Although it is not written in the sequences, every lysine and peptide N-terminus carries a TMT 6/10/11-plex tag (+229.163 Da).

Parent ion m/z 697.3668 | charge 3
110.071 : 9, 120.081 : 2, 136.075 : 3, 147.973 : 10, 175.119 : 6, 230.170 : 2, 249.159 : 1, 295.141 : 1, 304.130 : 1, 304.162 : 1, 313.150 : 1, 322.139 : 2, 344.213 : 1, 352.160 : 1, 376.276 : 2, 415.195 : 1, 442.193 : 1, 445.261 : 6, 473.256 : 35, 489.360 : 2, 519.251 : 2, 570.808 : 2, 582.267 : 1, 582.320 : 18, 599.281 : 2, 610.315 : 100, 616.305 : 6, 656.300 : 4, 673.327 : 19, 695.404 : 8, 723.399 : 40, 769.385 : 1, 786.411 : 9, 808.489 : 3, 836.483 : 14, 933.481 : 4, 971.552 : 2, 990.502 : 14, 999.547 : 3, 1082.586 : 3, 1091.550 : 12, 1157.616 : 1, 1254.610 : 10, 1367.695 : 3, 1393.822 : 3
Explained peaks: 175.119 is y1; 304.162 is y2; 519.251 is y4; 616.305 is y5; 673.327 is y6; 786.411 is y7; 933.481 is y8; 990.502 is y9; 1091.550 is y10; 1254.610 is y11; 1367.695 is y12; 344.213 is b2; 473.256 is b3; 610.315 is b4; 723.399 is b5; 836.483 is b6; 999.547 is b7; 1157.616 is b9; 415.195 is y3-NH3; 599.281 is y5-NH3; 656.300 is y6-NH3; 769.385 is y7-NH3; 1082.586 is b8-H2O; 445.261 is a3; 582.320 is a4; 695.404 is a5; 808.489 is a6; 971.552 is a7; 295.141 is internal PSQ-H2O; 304.130 is internal YTG-H2O; 313.150 is internal PSQ; 322.139 is internal YTG; 442.193 is internal PSQE; 110.071 is Imm-H; 120.081 is Imm-F; 136.075 is Imm-Y; 230.170 is intact tag
Call: GGEHLLYTGFLGPSQER
Estimated confidence: 99%
Alternatives: none in contention
Formula: C91[13C]4H145N24[15N]O28 | Calculated monoisotopic mass: 2089.0795 Da | Bond coverage: 14 of 16 | From protein: Angiotensin II receptor associated protein (AGTRAP, A0A8C0Q9G4) | Organism: Canis lupus | Neutral mass: 2089.079 Da

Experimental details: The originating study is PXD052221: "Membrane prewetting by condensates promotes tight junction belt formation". This sample is of Canis lupus familiaris origin. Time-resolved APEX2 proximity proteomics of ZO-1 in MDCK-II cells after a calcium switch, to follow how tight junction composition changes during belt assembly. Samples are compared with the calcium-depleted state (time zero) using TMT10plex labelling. The sample: strain: MDCK-II. Digestion enzyme: trypsin. The mass spectrometer used for acquisition was Orbitrap Fusion Lumos.